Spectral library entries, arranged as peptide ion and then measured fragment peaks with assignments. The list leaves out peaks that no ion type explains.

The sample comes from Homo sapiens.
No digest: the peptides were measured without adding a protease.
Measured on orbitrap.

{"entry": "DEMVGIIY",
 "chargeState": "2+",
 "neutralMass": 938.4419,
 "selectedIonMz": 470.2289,
 "mz_array": [72.082,84.045,86.097,104.053,136.076,143.119,171.114,182.082,203.122,217.082,231.118,245.078,261.090,270.182,288.139,295.165,358.109,376.119,475.180,514.197,532.208],
 "intensity_array": [8,1,100,6,45,1,2,73,2,7,2,21,3,2,5,9,3,15,2,2,17],
 "annotation": ["immonium V","immonium E-H2O","immonium L/I","immonium M","immonium Y","int GI-CO","int GI","y1","int MV-CO","a2","int MV","b2","int EM","int VGI","int MVG","y2","b3-H2O","b3","b4","b5-H2O","b5"]}
Match probability: 99%